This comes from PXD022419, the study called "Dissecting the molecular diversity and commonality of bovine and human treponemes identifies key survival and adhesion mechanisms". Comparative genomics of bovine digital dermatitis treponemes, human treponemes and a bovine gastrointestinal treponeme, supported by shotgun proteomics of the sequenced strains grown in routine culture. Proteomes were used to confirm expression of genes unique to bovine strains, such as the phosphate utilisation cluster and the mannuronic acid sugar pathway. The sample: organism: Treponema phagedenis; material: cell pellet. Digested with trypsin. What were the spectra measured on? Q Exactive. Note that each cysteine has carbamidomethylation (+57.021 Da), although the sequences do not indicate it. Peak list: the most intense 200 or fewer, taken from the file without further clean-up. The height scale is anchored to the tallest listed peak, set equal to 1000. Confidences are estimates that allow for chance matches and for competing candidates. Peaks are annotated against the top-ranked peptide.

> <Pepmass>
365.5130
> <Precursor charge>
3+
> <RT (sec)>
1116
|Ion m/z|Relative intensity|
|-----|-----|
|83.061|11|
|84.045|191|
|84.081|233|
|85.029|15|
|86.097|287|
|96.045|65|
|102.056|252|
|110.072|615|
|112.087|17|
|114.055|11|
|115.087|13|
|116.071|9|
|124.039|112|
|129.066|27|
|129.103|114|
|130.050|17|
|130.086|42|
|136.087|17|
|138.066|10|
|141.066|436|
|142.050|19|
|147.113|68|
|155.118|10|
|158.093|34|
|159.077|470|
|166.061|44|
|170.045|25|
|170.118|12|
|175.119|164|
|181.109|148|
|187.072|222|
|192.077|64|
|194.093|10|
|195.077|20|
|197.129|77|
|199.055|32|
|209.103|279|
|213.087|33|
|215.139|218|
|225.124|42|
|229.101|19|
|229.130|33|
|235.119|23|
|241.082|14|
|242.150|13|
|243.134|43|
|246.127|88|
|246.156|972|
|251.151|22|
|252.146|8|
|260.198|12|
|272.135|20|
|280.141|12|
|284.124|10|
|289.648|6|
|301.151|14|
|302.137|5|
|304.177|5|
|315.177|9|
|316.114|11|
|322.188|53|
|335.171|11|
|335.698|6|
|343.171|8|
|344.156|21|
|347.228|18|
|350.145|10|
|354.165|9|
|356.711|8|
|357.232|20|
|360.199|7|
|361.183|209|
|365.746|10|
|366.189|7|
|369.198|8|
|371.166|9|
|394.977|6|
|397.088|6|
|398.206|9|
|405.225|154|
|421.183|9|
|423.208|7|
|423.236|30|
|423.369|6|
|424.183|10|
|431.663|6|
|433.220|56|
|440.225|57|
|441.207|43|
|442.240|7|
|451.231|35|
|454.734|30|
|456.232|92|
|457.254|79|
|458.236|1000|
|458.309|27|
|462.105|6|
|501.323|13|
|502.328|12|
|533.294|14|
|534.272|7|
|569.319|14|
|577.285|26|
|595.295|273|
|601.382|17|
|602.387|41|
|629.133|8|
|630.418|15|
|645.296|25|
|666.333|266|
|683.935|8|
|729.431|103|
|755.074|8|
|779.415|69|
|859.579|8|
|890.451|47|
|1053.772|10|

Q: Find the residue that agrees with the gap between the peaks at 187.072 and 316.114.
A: That is a gap of 129.042, so it matches glutamate (E) (residue mass 129.043).

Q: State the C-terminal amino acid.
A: R = arginine.

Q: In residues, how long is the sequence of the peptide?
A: 10 residues long.

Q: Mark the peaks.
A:
y(1) +R: 175.119
y(2) +A: 246.156
y(3) +N(deam): 361.183
y(4) +P: 458.236
y(5) +H: 595.295
y(6) +A: 666.333
y(7) +I: 779.415
y(8) 2+ +E: 454.734
b(2) +GE: 187.072
b(3) +E: 316.114
y(1)-NH3: 158.093
y(2)-NH3: 229.130
y(3)-H2O: 343.171
y(3)-NH3: 344.156
y(4)-H2O: 440.225
y(4)-NH3: 441.207
y(8)-H2O: 890.451
a(2): 159.077
internal AH-CO: 181.109
internal AH: 209.103
internal PN(deam): 213.087
internal EI-CO: 215.139
internal EI-H2O: 225.124
internal HP: 235.119
internal EI: 243.134
internal PN(deam)A: 284.124
internal IAH: 322.188
internal HPN(deam): 350.145
internal AHPN(deam): 421.183
internal EIAH: 451.231
Imm-E-H2O: 84.045
Imm-L/I: 86.097
Imm-E: 102.056
Imm-H: 110.072
Imm-R-NH3: 112.087

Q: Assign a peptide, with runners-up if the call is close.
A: GEEIAHPN(deam)AR
Chance of being right: 99%

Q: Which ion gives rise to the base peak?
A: At m/z 458.236 the ion is y(4), which denotes the last 4 residues (PNAR), charge 1+.

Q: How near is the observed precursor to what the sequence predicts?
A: Expected m/z 365.5124; deviation +1.8 ppm.

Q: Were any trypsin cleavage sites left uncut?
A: Zero missed sites.